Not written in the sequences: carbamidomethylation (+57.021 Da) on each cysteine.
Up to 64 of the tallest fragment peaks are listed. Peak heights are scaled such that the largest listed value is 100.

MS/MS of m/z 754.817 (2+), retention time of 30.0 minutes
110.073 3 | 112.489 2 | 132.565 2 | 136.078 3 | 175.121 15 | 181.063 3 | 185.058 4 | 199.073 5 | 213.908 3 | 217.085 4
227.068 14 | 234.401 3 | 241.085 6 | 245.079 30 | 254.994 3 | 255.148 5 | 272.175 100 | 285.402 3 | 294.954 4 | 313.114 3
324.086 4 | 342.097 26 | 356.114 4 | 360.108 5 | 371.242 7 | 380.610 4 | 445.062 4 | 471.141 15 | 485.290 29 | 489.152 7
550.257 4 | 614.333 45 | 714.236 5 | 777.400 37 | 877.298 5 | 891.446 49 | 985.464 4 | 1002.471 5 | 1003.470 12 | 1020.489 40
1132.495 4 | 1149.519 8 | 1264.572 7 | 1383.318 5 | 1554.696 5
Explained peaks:
ion	m/z
y1+	175.121
y2+	272.175
y3+	371.242
y4+	485.290
y5+	614.333
y6+	777.400
y7+	891.446
y8+	1020.489
y10+	1264.572
b2+	245.079
b3+	360.108
b4+	489.152
y2-NH3+	255.148
y8-H2O+	1002.471
y8-NH3+	1003.470
y9-NH3+	1132.495
b2-H2O+	227.068
b3-H2O+	342.097
b4-H2O+	471.141
b6-H2O+	714.236
b7-H2O+	877.298
a2+	217.085
Imm-Y	136.078
Potential peptides:
1) EDDEENYENVPR (prob. 0.99)
Elemental formula: C61H89N17O28; Monoisotopic mass: 1507.6063 Da; Cleavages seen: 10 of 11; Protein match: Fc receptor-like protein 3 (FCRL3, Q96P31); Position in protein: 716-727; Precursor neutral mass: 1507.619 Da

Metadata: The origin of the sample is Homo sapiens. Fragmentation = HCD.